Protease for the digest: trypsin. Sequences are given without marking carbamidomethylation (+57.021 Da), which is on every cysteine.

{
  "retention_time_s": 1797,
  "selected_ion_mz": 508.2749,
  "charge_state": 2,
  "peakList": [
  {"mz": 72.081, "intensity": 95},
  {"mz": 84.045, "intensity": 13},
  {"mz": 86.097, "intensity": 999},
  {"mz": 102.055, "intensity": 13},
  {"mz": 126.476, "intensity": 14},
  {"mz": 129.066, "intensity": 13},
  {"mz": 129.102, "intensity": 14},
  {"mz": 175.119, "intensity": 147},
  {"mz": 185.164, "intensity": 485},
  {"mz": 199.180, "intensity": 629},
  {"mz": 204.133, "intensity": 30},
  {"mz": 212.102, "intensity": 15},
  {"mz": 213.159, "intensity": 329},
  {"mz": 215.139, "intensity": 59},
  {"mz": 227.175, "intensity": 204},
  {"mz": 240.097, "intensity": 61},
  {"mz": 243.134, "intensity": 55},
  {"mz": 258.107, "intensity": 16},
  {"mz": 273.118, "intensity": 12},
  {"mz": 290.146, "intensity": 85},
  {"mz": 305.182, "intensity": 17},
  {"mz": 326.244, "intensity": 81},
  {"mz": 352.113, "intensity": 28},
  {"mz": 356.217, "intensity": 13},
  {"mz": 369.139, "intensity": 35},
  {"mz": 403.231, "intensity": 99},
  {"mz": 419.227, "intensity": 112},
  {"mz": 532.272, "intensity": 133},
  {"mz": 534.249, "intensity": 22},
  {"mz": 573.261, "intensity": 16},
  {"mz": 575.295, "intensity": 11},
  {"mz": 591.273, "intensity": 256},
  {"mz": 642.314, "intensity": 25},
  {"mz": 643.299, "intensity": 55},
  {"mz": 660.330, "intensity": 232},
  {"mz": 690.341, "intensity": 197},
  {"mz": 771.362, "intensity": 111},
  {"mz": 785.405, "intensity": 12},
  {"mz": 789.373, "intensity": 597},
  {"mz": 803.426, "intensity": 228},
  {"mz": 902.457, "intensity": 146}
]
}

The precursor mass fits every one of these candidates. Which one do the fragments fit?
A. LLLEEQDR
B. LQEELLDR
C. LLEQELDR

Answer: C
Matched b and y ions by option: 5 for A, 4 for B and 9 for C.

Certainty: near certain
Fragment annotation: 175.119 is y1; 290.146 is y2; 403.231 is y3; 532.272 is y4; 660.330 is y5; 789.373 is y6; 902.457 is y7; 227.175 is b2; 356.217 is b3; 273.118 is y2-NH3; 642.314 is y5-H2O; 643.299 is y5-NH3; 771.362 is y6-H2O; 199.180 is a2; 215.139 is int. LE-CO; 240.097 is int. EQ-H2O; 243.134 is int. LE; 258.107 is int. EQ; 84.045 is imm E-H2O; 86.097 is imm L/I; 102.055 is imm E